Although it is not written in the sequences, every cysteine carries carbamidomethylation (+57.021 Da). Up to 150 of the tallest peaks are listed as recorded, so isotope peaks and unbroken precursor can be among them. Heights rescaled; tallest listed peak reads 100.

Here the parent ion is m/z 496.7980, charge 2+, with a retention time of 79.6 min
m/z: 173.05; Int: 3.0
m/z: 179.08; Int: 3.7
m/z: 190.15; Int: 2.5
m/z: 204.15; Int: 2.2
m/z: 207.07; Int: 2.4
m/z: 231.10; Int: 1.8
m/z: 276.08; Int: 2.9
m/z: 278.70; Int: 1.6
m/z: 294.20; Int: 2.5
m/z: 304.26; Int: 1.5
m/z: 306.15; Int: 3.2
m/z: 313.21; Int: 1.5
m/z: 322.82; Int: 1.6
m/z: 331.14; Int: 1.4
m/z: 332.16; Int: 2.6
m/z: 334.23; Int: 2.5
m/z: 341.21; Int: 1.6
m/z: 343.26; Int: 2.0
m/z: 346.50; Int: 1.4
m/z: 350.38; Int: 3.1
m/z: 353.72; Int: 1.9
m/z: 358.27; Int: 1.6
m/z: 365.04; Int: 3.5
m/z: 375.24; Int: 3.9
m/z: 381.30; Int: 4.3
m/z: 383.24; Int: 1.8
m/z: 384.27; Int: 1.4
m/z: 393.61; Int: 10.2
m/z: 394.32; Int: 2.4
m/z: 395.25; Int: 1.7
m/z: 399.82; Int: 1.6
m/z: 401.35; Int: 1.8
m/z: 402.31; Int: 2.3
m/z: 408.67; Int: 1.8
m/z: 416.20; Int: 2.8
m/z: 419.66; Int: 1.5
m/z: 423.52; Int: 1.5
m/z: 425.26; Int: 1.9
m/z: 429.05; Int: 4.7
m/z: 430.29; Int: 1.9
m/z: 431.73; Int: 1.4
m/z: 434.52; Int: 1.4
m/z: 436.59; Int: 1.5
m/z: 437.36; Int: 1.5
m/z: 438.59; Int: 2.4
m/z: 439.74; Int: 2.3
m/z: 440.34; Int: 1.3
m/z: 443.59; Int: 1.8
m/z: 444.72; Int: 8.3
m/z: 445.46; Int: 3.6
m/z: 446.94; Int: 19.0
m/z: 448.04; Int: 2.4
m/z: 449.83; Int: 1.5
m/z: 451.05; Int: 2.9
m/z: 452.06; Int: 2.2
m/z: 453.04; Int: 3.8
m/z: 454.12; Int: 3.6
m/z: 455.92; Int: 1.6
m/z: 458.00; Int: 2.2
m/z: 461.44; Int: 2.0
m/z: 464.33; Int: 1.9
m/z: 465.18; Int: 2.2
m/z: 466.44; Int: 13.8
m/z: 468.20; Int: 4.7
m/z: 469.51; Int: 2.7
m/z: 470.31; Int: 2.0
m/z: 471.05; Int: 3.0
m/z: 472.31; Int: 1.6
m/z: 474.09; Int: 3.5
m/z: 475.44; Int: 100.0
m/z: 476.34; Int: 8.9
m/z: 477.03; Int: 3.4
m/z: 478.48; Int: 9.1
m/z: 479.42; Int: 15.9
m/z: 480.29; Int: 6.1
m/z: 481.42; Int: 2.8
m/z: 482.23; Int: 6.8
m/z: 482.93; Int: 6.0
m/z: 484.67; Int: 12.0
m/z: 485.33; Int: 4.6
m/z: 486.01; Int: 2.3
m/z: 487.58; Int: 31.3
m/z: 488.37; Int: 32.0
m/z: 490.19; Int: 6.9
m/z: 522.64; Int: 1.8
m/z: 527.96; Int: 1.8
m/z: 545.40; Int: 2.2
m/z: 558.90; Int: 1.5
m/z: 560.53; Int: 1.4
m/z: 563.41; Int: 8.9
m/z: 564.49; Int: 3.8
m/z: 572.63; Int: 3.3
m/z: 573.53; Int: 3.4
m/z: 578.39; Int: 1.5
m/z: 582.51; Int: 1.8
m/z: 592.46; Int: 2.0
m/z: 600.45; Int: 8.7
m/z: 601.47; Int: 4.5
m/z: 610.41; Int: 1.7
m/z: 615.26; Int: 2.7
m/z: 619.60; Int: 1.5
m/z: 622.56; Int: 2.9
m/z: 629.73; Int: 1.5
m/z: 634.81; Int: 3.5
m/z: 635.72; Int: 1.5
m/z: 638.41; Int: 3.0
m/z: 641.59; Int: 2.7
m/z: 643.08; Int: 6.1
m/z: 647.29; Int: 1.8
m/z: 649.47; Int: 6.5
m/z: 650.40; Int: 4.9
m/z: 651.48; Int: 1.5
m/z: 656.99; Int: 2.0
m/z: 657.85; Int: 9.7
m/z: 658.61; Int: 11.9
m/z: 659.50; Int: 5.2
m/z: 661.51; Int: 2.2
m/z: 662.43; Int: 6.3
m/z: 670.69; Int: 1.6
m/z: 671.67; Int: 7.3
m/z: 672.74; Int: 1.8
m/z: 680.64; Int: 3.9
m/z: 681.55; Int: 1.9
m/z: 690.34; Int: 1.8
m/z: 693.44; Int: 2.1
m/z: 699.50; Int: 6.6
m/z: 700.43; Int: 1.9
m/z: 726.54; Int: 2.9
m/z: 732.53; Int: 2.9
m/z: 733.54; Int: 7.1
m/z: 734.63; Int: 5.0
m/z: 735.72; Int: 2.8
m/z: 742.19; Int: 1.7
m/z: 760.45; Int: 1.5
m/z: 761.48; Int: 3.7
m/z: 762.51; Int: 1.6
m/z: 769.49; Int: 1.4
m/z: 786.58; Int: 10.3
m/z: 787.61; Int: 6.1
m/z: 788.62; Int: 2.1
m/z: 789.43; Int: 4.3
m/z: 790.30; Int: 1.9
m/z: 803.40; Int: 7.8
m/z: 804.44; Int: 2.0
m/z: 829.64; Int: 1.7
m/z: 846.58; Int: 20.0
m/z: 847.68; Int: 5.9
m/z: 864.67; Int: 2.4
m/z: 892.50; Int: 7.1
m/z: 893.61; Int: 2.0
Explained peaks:
y5 600.45
y6 699.50
y7 786.58
b1 207.07
b2 294.20
b5 662.43
b6 733.54
b7 846.58
b3-18 375.24
a1 179.08
y5 isotope 601.47
y6 isotope 700.43
y7 isotope 787.61
b7 isotope 847.68
Leading candidate: [Carbamyl]-YSVLRALK (moderate, 80%); something unlisted (very low, 20%)
Observed mass: 991.581 Da

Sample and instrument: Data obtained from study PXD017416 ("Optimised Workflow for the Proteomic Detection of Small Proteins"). The material is from Bacillus subtilis subsp. subtilis str. 168. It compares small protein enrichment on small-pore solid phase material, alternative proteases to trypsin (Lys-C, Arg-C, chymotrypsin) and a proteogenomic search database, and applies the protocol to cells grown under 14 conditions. Sample details: strain: 168 trp+; material: cells; extract: Lys-C digest; method: LTQ Orbitrap Elite, CID. The digest was prepared with trypsin. Fragmented using CID. Low-resolution MS/MS; allow 0.5 m/z on fragment masses.